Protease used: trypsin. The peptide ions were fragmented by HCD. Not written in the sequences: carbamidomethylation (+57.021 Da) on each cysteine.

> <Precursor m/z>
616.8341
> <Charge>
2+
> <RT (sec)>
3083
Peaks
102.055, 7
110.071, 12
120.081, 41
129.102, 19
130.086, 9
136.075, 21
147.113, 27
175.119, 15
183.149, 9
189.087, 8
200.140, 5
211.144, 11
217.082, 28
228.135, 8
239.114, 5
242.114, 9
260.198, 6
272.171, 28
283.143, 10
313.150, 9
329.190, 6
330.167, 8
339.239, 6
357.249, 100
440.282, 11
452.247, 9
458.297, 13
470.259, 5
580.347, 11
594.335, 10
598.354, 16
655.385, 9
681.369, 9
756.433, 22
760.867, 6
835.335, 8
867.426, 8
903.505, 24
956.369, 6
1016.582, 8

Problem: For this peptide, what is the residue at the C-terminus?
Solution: Lysine, written K.

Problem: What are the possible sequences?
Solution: SELFTARPPSK
Confidence: 0.99
Also possible: none found

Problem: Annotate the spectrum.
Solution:
147.113 → y1
655.385 → y6
756.433 → y7
903.505 → y8
1016.582 → y9
217.082 → b2
330.167 → b3
129.102 → y1-18
130.086 → y1-17
189.087 → a2
329.190 → int TAR
102.055 → immonium E
120.081 → immonium F

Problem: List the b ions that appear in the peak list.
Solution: b2 and b3.